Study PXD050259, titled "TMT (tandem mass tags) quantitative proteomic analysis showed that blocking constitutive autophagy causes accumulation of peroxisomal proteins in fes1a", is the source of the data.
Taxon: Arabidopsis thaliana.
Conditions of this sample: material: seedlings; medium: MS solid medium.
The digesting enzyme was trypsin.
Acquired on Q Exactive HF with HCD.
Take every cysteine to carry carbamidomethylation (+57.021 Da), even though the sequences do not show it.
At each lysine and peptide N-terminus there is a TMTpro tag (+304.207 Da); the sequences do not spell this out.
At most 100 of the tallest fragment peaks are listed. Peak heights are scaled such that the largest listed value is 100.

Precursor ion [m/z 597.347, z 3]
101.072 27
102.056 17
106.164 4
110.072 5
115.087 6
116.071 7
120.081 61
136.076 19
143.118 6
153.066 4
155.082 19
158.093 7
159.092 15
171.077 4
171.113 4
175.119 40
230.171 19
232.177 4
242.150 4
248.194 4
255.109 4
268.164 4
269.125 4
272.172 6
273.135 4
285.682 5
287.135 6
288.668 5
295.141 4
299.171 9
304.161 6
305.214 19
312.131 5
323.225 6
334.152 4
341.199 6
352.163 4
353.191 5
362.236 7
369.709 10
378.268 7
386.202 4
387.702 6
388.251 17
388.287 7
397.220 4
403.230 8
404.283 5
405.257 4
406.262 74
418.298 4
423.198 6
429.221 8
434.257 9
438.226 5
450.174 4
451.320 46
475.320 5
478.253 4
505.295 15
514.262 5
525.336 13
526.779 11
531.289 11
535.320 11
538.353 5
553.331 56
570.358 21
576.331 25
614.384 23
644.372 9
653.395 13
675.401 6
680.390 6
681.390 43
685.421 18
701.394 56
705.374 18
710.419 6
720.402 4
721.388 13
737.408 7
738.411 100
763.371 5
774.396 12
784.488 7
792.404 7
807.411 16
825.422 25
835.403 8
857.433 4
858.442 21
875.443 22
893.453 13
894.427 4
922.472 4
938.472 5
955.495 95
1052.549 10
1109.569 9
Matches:
* EAAESTLVAYK [0.99]
Modifications: only the fixed ones | Molecular formula: C68[13C]14H134N14[15N]4O25 | Intensity explained: 25% | Bonds covered: 10 of 10 | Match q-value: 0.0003 | Observed mass: 1789.019 Da
Explained peaks: 102.06 E immonium | 136.08 Y immonium | 305.21 cleaved tag | 406.26 a1 | 434.26 b1 | 451.32 y1 | 505.30 b2 | 576.33 b3 | 614.38 y2 | 685.42 y3 | 705.37 b4 | 774.40 b5-H2O | 784.49 y4 | 792.40 b5 | 875.44 b6-H2O | 893.45 b6